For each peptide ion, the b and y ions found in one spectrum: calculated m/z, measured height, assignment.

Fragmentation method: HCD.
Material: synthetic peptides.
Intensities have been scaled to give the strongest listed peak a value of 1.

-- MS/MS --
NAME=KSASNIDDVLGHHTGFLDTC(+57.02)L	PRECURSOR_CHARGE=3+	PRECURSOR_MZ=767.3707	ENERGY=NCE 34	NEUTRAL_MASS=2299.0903
peak	mz	Relative intensity	label
1	132.102	0.250	y1
2	216.134	0.060	b2
3	287.171	0.070	b3
4	292.133	1.000	y2
5	358.682	0.020	b7++
6	374.203	0.050	b4
7	393.180	0.100	y3
8	416.196	0.030	b8++
9	465.730	0.010	b9++
10	488.246	0.070	b5
11	522.272	0.020	b10++
12	601.330	0.110	b6
13	619.312	0.050	b12++
14	621.291	0.010	y5
15	687.842	0.110	b13++
16	716.357	0.210	b7
17	735.364	0.010	y13++
18	738.365	0.110	b14++
19	766.876	0.210	b15++
20	768.360	0.040	y6
21	831.384	0.340	b8
22	840.410	0.370	b16++
23	896.952	0.120	b17++
24	930.453	0.150	b9
25	954.466	0.290	b18++
26	1004.990	0.070	b19++
27	1043.537	0.060	b10
28	1063.488	0.020	y9
29	1085.005	0.020	b20++
30	1100.558	0.050	b11
31	1237.617	0.080	b12

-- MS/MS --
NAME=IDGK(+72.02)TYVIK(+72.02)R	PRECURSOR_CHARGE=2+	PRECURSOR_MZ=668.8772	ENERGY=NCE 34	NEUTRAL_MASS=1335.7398
peak	mz	Relative intensity	label
1	175.119	0.479	y1
2	229.118	0.170	b2
3	375.235	0.150	y2
4	488.319	0.249	y3
5	587.388	0.231	y4
6	750.451	0.538	y5
7	849.435	0.032	b7
8	851.499	1.000	y6
9	1051.615	0.065	y7
10	1108.636	0.342	y8
11	1223.663	0.251	y9

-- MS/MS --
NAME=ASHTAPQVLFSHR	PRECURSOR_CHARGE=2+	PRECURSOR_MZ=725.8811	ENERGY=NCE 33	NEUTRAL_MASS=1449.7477
peak	mz	Relative intensity	label
1	175.119	0.071	y1
2	296.135	0.149	b3
3	312.178	0.020	y2
4	397.183	0.168	b4
5	399.210	0.038	y3
6	468.220	0.102	b5
7	492.275	0.022	y8++
8	527.793	0.006	y9++
9	546.278	0.050	y4
10	578.317	0.004	y10++
11	638.825	0.003	b12++
12	646.847	0.072	y11++
13	659.362	0.062	y5
14	690.363	0.017	y12++
15	693.331	0.008	b7
16	758.431	0.033	y6
17	792.400	0.011	b8
18	886.489	0.035	y7
19	905.484	0.008	b9
20	983.542	1.000	y8
21	1052.552	0.007	b10
22	1054.579	0.363	y9
23	1139.584	0.011	b11
24	1155.627	0.325	y10
25	1276.643	0.003	b12
26	1292.686	0.008	y11

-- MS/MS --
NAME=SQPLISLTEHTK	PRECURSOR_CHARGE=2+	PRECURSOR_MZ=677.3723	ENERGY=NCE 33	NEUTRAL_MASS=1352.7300
peak	mz	Relative intensity	label
1	147.113	0.101	y1
2	216.098	0.636	b2
3	248.160	0.069	y2
4	313.151	0.056	b3
5	385.219	0.219	y3
6	426.235	0.056	b4
7	514.262	0.091	y4
8	569.827	0.255	y10++
9	615.310	0.179	y5
10	728.394	0.163	y6
11	815.426	0.859	y7
12	928.510	0.802	y8
13	1041.594	0.231	y9
14	1138.647	1.000	y10

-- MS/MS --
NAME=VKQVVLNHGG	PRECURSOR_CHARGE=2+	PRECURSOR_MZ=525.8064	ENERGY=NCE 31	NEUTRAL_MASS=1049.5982
peak	mz	Relative intensity	label
1	228.171	0.641	b2
2	270.120	0.282	y3
3	356.229	0.487	b3
4	384.163	0.282	y4
5	412.225	0.038	y8++
6	455.298	0.179	b4
7	459.780	0.077	b8++
8	476.272	0.756	y9++
9	488.290	0.103	b9++
10	497.247	0.436	y5
11	554.366	0.103	b5
12	596.315	0.603	y6
13	667.450	0.051	b6
14	695.383	0.731	y7
15	781.493	0.064	b7
16	823.442	1.000	y8
17	951.537	0.038	y9

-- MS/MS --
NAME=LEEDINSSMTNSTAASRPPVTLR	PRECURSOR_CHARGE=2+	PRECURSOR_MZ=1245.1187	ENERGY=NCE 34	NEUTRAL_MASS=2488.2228
peak	mz	Relative intensity	label
1	175.119	0.328	y1
2	243.134	0.114	b2
3	288.203	0.054	y2
4	372.177	0.031	b3
5	389.251	0.023	y3
6	487.203	0.181	b4
7	584.844	0.021	y11++
8	600.288	0.048	b5
9	628.359	0.040	y12++
10	682.425	0.596	y6
11	685.381	0.039	y13++
12	801.425	0.062	y15++
13	844.941	0.073	y16++
14	888.457	0.052	y17++
15	925.558	0.021	y8
16	945.479	0.060	y18++
17	1002.021	1.000	y19++
18	1059.534	0.191	y20++
19	1124.055	0.163	y21++
20	1807.813	0.103	b17

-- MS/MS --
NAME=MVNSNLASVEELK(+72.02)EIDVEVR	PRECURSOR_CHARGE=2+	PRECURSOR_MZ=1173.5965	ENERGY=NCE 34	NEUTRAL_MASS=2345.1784
peak	mz	Relative intensity	label
1	175.119	0.503	y1
2	231.116	0.230	b2
3	274.187	0.501	y2
4	345.159	0.276	b3
5	403.230	0.293	y3
6	432.191	0.090	b4
7	502.298	0.750	y4
8	546.234	0.088	b5
9	617.325	0.539	y5
10	659.318	0.278	b6
11	730.355	0.040	b7
12	730.409	0.317	y6
13	859.452	0.570	y7
14	1059.568	0.577	y8
15	1172.652	0.466	y9
16	1301.695	0.433	y10
17	1430.737	1.000	y11
18	1529.806	0.439	y12
19	1616.838	0.993	y13
20	1687.875	0.778	y14
21	1800.959	0.236	y15
22	1915.002	0.093	y16

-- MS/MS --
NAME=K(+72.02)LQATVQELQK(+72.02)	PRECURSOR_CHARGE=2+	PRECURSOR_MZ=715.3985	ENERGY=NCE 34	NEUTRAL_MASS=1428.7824
peak	mz	Relative intensity	label
1	314.207	0.902	b2
2	442.266	0.658	b3
3	513.303	0.119	b4
4	589.319	0.398	y4
5	614.351	0.042	b5
6	713.419	0.034	b6
7	717.378	0.365	y5
8	816.446	0.388	y6
9	917.494	0.628	y7
10	970.520	0.084	b8
11	988.531	1.000	y8
12	1116.589	0.919	y9
13	1229.674	0.384	y10

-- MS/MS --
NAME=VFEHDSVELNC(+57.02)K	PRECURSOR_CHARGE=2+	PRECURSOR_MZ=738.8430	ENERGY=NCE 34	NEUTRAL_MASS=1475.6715
peak	mz	Relative intensity	label
1	147.113	0.225	y1
2	247.144	0.376	b2
3	307.143	1.000	y2
4	376.187	0.073	b3
5	421.186	0.517	y3
6	513.246	0.121	b4
7	534.270	0.404	y4
8	551.253	0.869	y9++
9	615.775	0.107	y10++
10	628.273	0.365	b5
11	663.313	0.290	y5
12	689.309	0.376	y11++
13	715.305	0.209	b6
14	762.381	0.146	y6
15	814.373	0.157	b7
16	849.413	0.552	y7
17	943.416	0.555	b8
18	964.440	0.724	y8
19	1056.500	0.233	b9
20	1101.499	0.369	y9
21	1170.543	0.153	b10
22	1230.542	0.267	y10

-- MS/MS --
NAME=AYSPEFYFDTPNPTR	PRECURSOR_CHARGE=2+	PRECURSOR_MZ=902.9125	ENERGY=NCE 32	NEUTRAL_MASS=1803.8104
peak	mz	Relative intensity	label
1	175.119	0.110	y1
2	235.108	0.450	b2
3	276.167	0.020	y2
4	322.140	0.170	b3
5	373.219	0.230	y3
6	487.262	0.040	y4
7	548.235	0.040	b5
8	584.315	0.620	y5
9	685.363	1.000	y6
10	695.304	0.040	b6
11	742.346	0.220	y12++
12	785.862	0.030	y13++
13	800.390	0.530	y7
14	858.367	0.020	b7
15	947.458	0.870	y8
16	1110.521	0.790	y9
17	1257.590	0.520	y10
18	1386.632	0.150	y11
19	1483.685	0.280	y12
20	1570.717	0.090	y13

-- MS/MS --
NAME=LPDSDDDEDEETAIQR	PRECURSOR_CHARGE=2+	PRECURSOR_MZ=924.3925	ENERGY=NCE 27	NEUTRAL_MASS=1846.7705
peak	mz	Relative intensity	label
1	175.119	0.090	y1
2	211.144	0.060	b2
3	303.178	0.120	y2
4	326.171	0.080	b3
5	416.262	0.100	y3
6	487.299	0.130	y4
7	528.230	0.100	b5
8	588.346	0.160	y5
9	643.257	0.080	b6
10	717.389	0.090	y6
11	758.284	0.090	b7
12	846.432	0.120	y7
13	867.850	1.000	y15++
14	887.326	0.050	b8
15	961.458	0.190	y8
16	1002.353	0.060	b9
17	1090.501	0.110	y9
18	1205.528	0.160	y10
19	1260.439	0.060	b11
20	1320.555	0.130	y11
21	1361.486	0.040	b12
22	1432.523	0.040	b13
23	1435.582	0.110	y12
24	1522.614	0.150	y13
25	1637.641	0.210	y14

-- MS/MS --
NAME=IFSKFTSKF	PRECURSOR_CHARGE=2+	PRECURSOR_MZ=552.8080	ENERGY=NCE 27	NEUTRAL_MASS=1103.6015
peak	mz	Relative intensity	label
1	166.086	0.160	y1
2	261.160	0.380	b2
3	294.181	0.080	y2
4	348.192	0.050	b3
5	379.216	0.020	y6++
6	381.213	0.050	y3
7	422.732	0.230	y7++
8	470.269	0.160	b8++
9	476.287	0.030	b4
10	482.261	0.080	y4
11	496.266	0.500	y8++
12	623.355	0.040	b5
13	629.329	0.200	y5
14	724.403	0.060	b6
15	757.424	0.130	y6
16	811.435	0.090	b7
17	844.456	1.000	y7
18	939.530	0.070	b8
19	991.525	0.370	y8

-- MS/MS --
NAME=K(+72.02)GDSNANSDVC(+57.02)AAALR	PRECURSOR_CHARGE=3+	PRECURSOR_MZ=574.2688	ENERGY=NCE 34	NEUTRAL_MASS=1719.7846
peak	mz	Relative intensity	label
1	175.119	1.000	y1
2	258.145	0.113	b2
3	288.203	0.214	y2
4	359.240	0.130	y3
5	373.172	0.281	b3
6	645.284	0.105	b6